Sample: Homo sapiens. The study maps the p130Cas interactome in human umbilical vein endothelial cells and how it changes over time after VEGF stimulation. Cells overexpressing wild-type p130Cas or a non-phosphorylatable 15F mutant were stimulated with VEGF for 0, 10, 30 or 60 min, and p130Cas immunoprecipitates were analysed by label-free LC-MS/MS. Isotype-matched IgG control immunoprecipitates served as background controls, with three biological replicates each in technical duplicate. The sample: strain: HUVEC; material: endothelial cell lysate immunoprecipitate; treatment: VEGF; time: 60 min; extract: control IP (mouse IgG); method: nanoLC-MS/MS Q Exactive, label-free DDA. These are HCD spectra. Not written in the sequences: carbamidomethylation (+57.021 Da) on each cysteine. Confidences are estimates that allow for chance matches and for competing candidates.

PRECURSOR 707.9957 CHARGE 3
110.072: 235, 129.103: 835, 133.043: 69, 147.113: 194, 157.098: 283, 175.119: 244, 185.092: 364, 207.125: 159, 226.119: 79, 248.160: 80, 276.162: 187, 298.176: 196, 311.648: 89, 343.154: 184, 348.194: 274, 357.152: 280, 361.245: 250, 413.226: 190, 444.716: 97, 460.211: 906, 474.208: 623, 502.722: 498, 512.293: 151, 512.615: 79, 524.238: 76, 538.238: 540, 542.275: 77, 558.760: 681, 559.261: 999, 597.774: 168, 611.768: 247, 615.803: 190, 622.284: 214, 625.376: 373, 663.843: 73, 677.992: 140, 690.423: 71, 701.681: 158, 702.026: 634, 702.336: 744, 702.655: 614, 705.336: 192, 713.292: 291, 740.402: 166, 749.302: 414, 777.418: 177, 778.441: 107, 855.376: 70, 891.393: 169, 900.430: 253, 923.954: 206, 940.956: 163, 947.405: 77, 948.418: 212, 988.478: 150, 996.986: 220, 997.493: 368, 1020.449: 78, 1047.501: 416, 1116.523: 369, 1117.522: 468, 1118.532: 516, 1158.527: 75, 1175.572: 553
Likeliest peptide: RVHCCPHGAFCDLVHTR, high
Mods: only the fixed ones
Theoretical neutral mass: 2120.9567 Da
Precursor error: +4.0 ppm
Bond coverage: 11 of 16
From protein: Progranulin (GRN, P28799)
Species: Homo sapiens
Precursor neutral mass: 2120.965 Da
Order taken from the database: R1-C5, P6-H7
Annotated peaks: 175.119 is y1 +R, 276.162 is y2 +T, 413.226 is y3 +H, 512.293 is y4 +V, 625.376 is y5 +L, 740.402 is y6 +D, 900.430 is y7 +C, 1047.501 is y8 +F, 1118.532 is y9 +A, 1175.572 is y10 +G, 705.336 is y12^2 +PH, 713.292 is b5, 357.152 is b5^2, 947.405 is b7 +PH, 474.208 is b7^2, 502.722 is b8^2 +G, 538.238 is b9^2 +A, 611.768 is b10^2 +F, 749.302 is b12^2 +CD, 855.376 is b14^2 +LV, 1158.527 is y10-NH3, 110.072 is H immonium, 133.043 is C(cam) immonium